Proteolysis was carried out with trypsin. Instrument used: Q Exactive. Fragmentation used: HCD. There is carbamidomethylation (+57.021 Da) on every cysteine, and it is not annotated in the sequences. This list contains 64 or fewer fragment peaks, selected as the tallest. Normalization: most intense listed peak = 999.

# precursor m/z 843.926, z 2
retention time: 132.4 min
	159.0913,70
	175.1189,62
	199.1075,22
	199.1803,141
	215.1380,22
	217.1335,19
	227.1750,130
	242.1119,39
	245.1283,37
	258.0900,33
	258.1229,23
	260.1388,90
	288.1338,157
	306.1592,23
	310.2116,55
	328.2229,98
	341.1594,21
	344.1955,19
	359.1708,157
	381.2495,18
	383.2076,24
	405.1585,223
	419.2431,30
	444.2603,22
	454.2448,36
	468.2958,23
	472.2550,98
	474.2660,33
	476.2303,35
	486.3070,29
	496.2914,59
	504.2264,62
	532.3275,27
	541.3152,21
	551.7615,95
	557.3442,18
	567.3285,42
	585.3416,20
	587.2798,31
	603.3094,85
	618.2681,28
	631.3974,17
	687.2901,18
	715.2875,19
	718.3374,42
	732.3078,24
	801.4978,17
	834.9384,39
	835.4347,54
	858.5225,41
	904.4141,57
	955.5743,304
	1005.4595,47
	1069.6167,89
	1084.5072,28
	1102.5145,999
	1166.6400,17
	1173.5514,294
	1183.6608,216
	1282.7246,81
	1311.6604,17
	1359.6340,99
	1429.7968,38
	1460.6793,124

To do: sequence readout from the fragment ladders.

For the precursor at m/z 843.926 in charge state 2+, the neutral mass is 1685.837 Da.

The y series is read from the C-terminus and starts from water plus a proton (19.018):
y1 175.1189: +156.1011 = R
y? 474.2660: +299.1471 = maybe L/I + W; order not shown
y? 603.3094: +129.0434 = E
y? 718.3374: +115.0280 = D
y? 904.4141: +186.0767 = W
y? 1005.4595: +101.0454 = T
y? 1102.5145: +97.0550 = P
y? 1173.5514: +71.0369 = A
y? 1359.6340: +186.0826 = W
y? 1460.6793: +101.0453 = T
From the final y ion to the full peptide (MH+): 226.17 = possibly L/I + L/I

b ladder (N-terminus first), start = proton (1.007):
b2 227.1750: +226.1677 = possibly L/I + L/I
b3 328.2229: +101.0479 = T
b5 585.3416: +257.1187 = maybe A + W, or E + K, or E + Q; order not shown

These steps get as far as [226.1677]TWAPTWDE[299.1471]R, leaving the gaps open.

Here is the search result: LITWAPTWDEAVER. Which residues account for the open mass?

Gap 226.1677 -> LI (226.168)
Gap 299.1471 -> AVE (299.148)
Peptide mass: 1685.841 Da (calculated).

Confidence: 0.99
Ions assigned: imm(W) at 159.0913 | y1 at 175.1189 | internal PT at 199.1075 | a2 at 199.1803 | internal IT at 215.1380 | b2 at 227.1750 | internal WA at 258.1229 | internal TW-CO at 260.1388 | internal TW at 288.1338 | b3-H2O at 310.2116 | b3 at 328.2229 | internal TWA-H2O at 341.1594 | internal TWA at 359.1708 | internal ITWA at 472.2550 | y4 at 474.2660 | b4-H2O at 496.2914 | y9²⁺ at 551.7615 | a5 at 557.3442 | b5-H2O at 567.3285 | b5 at 585.3416 | y10²⁺ at 587.2798 | y5 at 603.3094 | y6 at 718.3374 | y7 at 904.4141 | y8 at 1005.4595 | y9-H2O at 1084.5072 | y9 at 1102.5145 | y10 at 1173.5514 | y11 at 1359.6340 | y12 at 1460.6793
Likely also present: CPFVNNPGGLVIIMR, 2+, precursor 843.94. Ions: b2 at 258.0900 | y2 at 306.1592 | b3 at 405.1585 | y3 at 419.2431 | b4 at 504.2264 | y4 at 532.3275 | b5 at 618.2681 | y5 at 631.3974 | b6 at 732.3078 | y7 at 801.4978 | y8 at 858.5225 | y9 at 955.5743 | y10 at 1069.6167 | y11 at 1183.6608 | y12 at 1282.7246 | y13 at 1429.7968